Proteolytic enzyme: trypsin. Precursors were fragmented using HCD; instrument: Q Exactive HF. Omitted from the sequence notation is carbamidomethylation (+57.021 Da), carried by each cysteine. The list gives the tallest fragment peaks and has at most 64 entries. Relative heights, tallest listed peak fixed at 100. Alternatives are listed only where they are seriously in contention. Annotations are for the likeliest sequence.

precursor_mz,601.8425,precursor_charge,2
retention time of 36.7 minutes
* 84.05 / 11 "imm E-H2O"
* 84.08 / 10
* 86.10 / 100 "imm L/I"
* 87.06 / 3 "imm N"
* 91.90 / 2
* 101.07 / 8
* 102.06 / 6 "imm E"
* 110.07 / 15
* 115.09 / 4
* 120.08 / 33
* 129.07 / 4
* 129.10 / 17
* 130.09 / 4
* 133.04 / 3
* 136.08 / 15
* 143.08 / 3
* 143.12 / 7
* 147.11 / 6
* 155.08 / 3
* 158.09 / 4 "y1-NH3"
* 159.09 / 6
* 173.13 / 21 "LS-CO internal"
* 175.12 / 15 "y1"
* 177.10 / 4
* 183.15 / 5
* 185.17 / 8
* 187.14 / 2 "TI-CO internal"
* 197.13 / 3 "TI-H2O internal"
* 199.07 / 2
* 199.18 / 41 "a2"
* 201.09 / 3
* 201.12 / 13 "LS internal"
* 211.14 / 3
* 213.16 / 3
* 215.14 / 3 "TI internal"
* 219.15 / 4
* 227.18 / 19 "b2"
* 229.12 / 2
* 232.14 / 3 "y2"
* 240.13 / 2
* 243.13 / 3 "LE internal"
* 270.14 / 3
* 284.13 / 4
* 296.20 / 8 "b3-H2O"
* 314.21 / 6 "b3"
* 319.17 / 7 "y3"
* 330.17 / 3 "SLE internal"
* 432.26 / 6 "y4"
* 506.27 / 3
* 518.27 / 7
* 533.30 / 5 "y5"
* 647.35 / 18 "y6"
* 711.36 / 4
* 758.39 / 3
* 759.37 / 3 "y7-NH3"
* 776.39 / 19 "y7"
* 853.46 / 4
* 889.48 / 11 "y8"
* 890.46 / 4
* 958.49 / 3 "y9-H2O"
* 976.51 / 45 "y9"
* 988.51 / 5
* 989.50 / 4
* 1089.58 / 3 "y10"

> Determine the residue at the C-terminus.
Arginine, i.e. R.

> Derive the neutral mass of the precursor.
Computed: 1201.670 Da. Method: (m/z − 1.00728) × 2.

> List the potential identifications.
LLSLENTISGR (confident, 99%)